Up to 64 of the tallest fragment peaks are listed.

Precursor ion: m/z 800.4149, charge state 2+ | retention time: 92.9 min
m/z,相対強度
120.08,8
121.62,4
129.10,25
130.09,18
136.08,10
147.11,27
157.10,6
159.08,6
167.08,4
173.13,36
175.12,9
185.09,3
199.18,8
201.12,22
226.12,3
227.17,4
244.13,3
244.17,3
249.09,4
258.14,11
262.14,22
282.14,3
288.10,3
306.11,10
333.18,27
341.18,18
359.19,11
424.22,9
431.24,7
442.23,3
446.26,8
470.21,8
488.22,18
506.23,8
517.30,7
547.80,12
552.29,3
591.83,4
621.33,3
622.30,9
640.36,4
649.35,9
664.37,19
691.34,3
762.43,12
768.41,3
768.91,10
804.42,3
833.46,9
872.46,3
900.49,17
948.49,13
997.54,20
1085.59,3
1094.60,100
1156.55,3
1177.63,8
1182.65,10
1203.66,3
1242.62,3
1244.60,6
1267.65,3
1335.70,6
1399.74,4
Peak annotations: 147.11 y1 +K, 262.14 y2 +D, 333.18 y3 +A, 446.26 y4 +I, 517.30 y5 +A, 664.37 y6 +F, 900.49 y8 +HV, 997.54 y9 +P, 1094.60 y10 +P, 547.80 y10++, 201.12 b2 +SL, 258.14 b3 +G, 359.19 b4 +T, 506.23 b5 +M(ox), 1267.65 b12, 129.10 y1-H2O, 130.09 y1-NH3, 244.13 y2-H2O, 1177.63 y11-CH4SO, 1335.70 y13-CH4SO, 341.18 b4-H2O, 442.23 b5-CH4SO, 488.22 b5-H2O, 872.46 b9-CH4SO, 1203.66 b12-CH4SO, 173.13 a2, 768.41 prec-CH4SO++, 159.08 int(GT), 249.09 int(TM(ox)), 288.10 int(GTM(ox)-H2O), 306.11 int(GTM(ox)), 431.24 int(PPHV), 649.35 int(PPHVFA), 120.08 Imm-F
ID: SLGTM(ox)PPHVFAIADK (0.99)
Mods: oxidation on M5
Formula: C72H114N18O21S
Matched intensity: 74%
Backbone bonds with an ion: 12 of 14
Protein match: Unconventional myosin-VI (Myo6, Q64331)
Precursor neutral mass: 1598.815 Da

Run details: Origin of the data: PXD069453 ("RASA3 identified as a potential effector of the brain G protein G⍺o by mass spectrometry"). This one is from Mus musculus. The proteins were cleaved with trypsin. Setup: Q Exactive Plus, HCD.